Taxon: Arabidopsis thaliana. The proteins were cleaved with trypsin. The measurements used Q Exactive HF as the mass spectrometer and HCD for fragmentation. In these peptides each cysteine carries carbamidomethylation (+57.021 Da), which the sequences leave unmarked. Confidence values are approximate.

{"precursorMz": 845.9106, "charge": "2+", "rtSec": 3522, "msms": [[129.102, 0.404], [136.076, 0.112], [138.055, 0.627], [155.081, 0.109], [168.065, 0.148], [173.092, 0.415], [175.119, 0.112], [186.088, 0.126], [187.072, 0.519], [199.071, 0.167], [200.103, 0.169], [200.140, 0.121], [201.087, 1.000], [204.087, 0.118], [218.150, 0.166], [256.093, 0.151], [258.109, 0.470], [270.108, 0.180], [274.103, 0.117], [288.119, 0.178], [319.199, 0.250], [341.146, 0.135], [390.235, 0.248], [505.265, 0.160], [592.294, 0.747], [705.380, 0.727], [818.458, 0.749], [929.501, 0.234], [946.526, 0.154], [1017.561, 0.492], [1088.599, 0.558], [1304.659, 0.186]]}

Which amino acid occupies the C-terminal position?
That is lysine (K).

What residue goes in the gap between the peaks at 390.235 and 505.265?
Measured gap 115.030 versus residue mass 115.027: a match to aspartate (D).

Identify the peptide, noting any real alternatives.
{"AEGESEAAQLISDATAK": 0.99}

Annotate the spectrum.
b2 201.087
y8 818.458
y6 592.294
y7 705.380
y11 1088.599
internal EG 187.072
y10 1017.561
b3 258.109
a2 173.092
y1-H2O 129.102
y3 319.199
y4 390.235
y9-NH3 929.501
y13 1304.659
internal SEA-H2O 270.108
internal SEA 288.119
internal AQ 200.103
y2 218.150
y5 505.265
y9 946.526
internal GES-H2O 256.093
y2-H2O 200.140
internal GES 274.103

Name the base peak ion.
The signal at m/z 201.087 is annotated b2: the first 2 residues (AE), charge 1+.

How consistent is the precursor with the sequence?
The calculated m/z is 845.9101, so the error is +0.5 ppm.

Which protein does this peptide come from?
Prohibitin-3, mitochondrial (PHB3, O04331), residues 219 to 235 (other genes whose proteins hold it: 2).